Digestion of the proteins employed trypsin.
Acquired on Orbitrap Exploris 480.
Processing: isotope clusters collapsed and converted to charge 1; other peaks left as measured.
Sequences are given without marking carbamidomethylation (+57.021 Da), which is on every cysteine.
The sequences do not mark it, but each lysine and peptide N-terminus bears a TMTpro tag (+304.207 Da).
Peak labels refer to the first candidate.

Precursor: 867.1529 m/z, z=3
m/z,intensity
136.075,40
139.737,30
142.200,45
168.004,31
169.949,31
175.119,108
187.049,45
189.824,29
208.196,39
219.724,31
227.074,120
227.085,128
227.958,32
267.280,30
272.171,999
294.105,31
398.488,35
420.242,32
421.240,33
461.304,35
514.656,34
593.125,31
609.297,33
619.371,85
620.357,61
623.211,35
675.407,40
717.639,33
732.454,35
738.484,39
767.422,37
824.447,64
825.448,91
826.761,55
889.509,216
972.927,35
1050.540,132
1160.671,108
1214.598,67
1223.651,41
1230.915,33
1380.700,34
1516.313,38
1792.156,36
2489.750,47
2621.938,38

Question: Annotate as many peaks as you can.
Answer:
272.171	y2
889.509	internal PKPFD
1050.540	b7
175.119	y1
1160.671	y7
824.447	b5
620.357	b3
136.075	imm Y
767.422	b4
420.242	b1

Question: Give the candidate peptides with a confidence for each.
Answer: DLSFGPEYLIPKPFDPR (prob. 99%)